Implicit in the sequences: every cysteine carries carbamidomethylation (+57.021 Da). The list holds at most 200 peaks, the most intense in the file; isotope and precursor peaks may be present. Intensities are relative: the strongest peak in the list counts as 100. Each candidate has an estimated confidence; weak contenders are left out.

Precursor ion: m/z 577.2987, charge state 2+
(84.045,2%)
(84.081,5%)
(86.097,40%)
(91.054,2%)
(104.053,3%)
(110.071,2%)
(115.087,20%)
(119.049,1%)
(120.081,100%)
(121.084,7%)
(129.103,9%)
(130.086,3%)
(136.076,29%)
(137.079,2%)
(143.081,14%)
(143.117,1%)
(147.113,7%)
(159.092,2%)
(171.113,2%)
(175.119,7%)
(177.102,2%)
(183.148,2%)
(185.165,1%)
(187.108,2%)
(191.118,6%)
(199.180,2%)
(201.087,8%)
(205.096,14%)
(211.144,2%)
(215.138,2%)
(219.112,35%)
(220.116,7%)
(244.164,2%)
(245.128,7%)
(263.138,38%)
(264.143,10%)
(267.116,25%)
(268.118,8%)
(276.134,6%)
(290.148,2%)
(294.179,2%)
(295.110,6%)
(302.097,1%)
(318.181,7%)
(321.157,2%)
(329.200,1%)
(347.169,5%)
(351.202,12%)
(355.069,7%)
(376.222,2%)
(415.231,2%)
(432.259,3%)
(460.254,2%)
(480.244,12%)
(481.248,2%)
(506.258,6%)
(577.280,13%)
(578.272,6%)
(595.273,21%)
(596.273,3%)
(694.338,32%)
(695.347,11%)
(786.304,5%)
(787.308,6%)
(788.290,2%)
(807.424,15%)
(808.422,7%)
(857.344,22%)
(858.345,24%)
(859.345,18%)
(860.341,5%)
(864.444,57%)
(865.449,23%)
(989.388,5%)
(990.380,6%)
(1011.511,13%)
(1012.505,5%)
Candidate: AAFGLVDEGFK (0.99)
Monoisotopic mass: 1152.5815 Da | Mass error: +1.1 ppm | Share of listed intensity explained: 65% | Bond coverage: 9 of 10 | Measured neutral mass: 1152.583 Da | Stretches of unproven order: none
Peak annotations: imm E-H2O 84.05, imm K-NH3 84.08, imm L/I 86.10, a2 115.09, imm F 120.08, imm F isotope 121.08, y1-H2O 129.10, y1-NH3 130.09, b2 143.08, int. GL-CO 143.12, y1 147.11, int. GL 171.11, int. FG-CO 177.10, int. AF-CO 191.12, int. FG 205.10, int. AF 219.11, int. AF isotope 220.12, int. AFG 276.13, b3 290.15, y2 294.18, int. DEG 302.10, int. FGL 318.18, b4 347.17, y3 351.20, a5 432.26, b5 460.25, y4 480.24, y4 isotope 481.25, y9^2 506.26, y5 595.27, y5 isotope 596.27, y6 694.34, y6 isotope 695.35, y7 807.42, y7 isotope 808.42, y8 864.44, y8 isotope 865.45, y9 1011.51, y9 isotope 1012.51

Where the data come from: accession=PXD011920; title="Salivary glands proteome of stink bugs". The sample: material: salivary glands (mature females); extract: soluble protein, trypsin digest. Proteolytic enzyme: trypsin. Acquisition instrument: Q Exactive Plus.